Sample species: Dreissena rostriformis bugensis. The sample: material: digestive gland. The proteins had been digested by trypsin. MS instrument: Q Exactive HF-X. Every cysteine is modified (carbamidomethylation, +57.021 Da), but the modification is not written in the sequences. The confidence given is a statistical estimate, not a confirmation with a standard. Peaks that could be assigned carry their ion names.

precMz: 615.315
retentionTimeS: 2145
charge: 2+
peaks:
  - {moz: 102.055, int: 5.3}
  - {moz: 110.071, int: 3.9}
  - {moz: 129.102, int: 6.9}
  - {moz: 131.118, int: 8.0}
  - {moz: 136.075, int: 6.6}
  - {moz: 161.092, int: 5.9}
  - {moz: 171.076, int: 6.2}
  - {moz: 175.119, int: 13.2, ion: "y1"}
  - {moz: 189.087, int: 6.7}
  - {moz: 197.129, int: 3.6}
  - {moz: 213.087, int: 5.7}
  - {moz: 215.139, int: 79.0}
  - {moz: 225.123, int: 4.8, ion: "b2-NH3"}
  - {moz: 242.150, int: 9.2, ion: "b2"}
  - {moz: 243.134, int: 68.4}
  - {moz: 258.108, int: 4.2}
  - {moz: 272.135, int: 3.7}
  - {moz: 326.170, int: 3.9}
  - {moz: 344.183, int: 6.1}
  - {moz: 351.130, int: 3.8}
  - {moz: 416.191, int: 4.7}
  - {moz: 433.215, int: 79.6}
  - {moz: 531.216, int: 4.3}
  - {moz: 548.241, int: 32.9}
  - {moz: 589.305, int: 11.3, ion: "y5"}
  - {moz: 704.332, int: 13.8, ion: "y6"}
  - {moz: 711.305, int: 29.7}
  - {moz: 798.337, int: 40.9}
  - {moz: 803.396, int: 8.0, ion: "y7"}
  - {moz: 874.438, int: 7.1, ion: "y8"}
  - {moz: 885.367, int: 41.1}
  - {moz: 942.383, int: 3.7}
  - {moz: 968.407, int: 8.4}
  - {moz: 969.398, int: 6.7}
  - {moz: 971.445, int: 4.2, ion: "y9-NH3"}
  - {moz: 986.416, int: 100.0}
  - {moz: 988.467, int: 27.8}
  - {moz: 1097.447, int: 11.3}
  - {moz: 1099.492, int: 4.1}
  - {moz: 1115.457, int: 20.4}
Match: LQNAVDQASQR
Probability correct: 90%
Modifications: none
Molecular formula: C49H84N18O19
Share of listed intensity explained: 10%
Bond coverage: 6 of 10
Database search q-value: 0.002
Peptide ends: one end was not made by the enzyme